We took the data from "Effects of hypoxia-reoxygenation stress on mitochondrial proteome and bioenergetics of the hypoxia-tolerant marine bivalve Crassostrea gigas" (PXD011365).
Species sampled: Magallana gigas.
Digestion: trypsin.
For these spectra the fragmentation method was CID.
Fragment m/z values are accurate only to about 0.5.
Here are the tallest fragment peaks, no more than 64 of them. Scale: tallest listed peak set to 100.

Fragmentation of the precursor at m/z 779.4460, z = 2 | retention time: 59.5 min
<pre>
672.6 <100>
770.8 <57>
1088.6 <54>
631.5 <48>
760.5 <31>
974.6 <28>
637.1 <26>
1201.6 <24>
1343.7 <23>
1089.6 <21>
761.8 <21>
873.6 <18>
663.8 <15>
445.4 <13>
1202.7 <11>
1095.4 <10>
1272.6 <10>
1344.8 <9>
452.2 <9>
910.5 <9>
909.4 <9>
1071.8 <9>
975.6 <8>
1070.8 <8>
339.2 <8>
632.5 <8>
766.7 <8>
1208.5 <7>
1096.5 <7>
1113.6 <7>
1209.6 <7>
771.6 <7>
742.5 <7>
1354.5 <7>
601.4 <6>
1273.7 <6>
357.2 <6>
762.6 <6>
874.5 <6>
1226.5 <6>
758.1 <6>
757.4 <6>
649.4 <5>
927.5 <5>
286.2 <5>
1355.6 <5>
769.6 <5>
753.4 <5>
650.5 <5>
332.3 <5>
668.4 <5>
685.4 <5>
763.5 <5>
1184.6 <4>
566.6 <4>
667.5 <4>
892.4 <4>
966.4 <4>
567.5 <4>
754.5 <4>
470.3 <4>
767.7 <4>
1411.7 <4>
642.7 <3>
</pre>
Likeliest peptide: TIAALNTLEGELKGK - secure
Monoisotopic mass: 1556.8774 Da; Share of listed intensity explained: 81%; Bond coverage: 11 of 14; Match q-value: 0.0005; Order taken from the database: T1-I2, G10-E11, K13-G14
Ions assigned: 672.6 y13^2, 770.8 precursor-H2O^2, 1088.6 y10, 631.5 y6, 760.5 y7, 974.6 y9, 637.1 y12^2, 1201.6 y11, 1343.7 y13, 1089.6 y10 M+1, 873.6 y8, 445.4 y4, 1202.7 y11 M+1, 1095.4 b11-H2O, 1272.6 y12, 1344.8 y13 M+1, 452.2 b5-H2O, 910.5 b9-NH3, 909.4 b9-H2O, 1071.8 y10-NH3, 975.6 y9 M+1, 1070.8 y10-H2O, 339.2 b4-H2O, 632.5 y6 M+1, 1113.6 b11, 742.5 y7-H2O, 601.4 y11^2, 1273.7 y12 M+1, 357.2 b4, 874.5 y8 M+1, 1226.5 b12, 927.5 b9, 286.2 b3, 332.3 y3, 668.4 b7-NH3, 685.4 b7, 1184.6 y11-NH3, 667.5 b7-H2O, 966.4 b10-H2O, 470.3 b5, 1411.7 b14